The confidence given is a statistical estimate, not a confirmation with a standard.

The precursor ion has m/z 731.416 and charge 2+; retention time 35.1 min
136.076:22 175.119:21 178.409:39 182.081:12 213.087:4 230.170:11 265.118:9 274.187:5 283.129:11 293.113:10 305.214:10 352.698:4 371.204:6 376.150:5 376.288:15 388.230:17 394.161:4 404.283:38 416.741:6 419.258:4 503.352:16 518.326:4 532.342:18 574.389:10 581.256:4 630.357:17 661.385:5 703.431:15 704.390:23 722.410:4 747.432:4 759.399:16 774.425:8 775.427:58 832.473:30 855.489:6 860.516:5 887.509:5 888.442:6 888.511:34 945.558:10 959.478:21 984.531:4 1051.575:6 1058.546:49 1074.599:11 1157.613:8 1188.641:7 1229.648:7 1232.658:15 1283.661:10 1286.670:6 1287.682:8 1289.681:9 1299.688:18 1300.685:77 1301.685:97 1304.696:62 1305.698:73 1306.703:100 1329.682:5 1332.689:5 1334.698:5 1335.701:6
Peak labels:
175.119 → y1
274.187 → y2
388.230 → y3
630.357 → y5
759.399 → y6
888.442 → y7
959.478 → y8
1058.546 → y9
404.283 → b1
503.352 → b2
574.389 → b3
703.431 → b4
832.473 → b5
945.558 → b6
1074.599 → b7
1188.641 → b8
371.204 → y3-NH3
376.288 → a1
722.410 → p-H2O++
305.214 → whole tag
Ranking:
1) [TMTpro]-VVAEELENVR (prob. 0.99)
PTMs: a TMTpro tag on the N-terminus | Molecular formula: C57[13C]7H109N15[15N]2O21 | Intensity explained: 28% | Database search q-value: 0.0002 | Protein: F-box only protein 22 (FBXO22, Q8NEZ5) | Residues: 87-96 | Species: Homo sapiens | Residues whose order the peaks leave open: none

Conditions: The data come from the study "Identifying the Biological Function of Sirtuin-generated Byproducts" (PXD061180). Species of origin: Homo sapiens. Recorded for this sample: strain: HCT116; material: cell lysate; extract: soluble fraction after 48-58 °C heat gradient; multiplexed treatments: water control, O-acetyl-ADP-ribose, ADP-ribose, nicotinamide, NAD, AMP (1 mM each). For digestion, trypsin was used. Instrument: Orbitrap Fusion Lumos (fragmentation by HCD).